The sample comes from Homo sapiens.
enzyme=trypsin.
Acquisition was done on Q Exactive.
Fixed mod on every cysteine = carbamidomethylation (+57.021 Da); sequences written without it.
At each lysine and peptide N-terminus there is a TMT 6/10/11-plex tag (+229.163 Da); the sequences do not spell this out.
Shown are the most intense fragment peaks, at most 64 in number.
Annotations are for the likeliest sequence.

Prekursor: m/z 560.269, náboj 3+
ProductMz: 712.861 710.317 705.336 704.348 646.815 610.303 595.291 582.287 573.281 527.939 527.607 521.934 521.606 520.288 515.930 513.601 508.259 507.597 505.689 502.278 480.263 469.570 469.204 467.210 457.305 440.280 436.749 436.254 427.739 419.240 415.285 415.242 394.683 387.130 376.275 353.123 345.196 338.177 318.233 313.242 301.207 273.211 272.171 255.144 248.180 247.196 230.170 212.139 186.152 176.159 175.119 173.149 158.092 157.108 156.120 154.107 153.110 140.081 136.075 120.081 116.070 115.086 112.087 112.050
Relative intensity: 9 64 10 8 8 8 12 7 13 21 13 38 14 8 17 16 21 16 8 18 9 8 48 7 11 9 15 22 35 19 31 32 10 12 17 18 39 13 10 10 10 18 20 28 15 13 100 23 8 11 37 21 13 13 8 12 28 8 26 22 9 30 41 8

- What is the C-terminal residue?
  Arginine (R).

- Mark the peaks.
  y1 +R 175.119, y2 +P 272.171, y3 +F 419.240, b1 +D 345.196, b2 +Y 508.259, b3 +S 595.291, b4 +D 710.317, y1-H2O 157.108, y1-NH3 158.092, y2-NH3 255.144, y4-H3PO4 502.278, y7-H3PO4++ 436.254, a2 480.263, prec-H3PO4+++ 527.607, R-NH3 immonium 112.087, F immonium 120.081, Y immonium 136.075, tag ion 230.170, prec-H3PO4+++ 13C 527.939

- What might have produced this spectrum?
  1. DYSDGRRT[+79.9663]FPR: 0.99

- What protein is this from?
  Mitogen-activated protein kinase kinase kinase 3 (MAP3K3, Q99759), residues 287 to 297.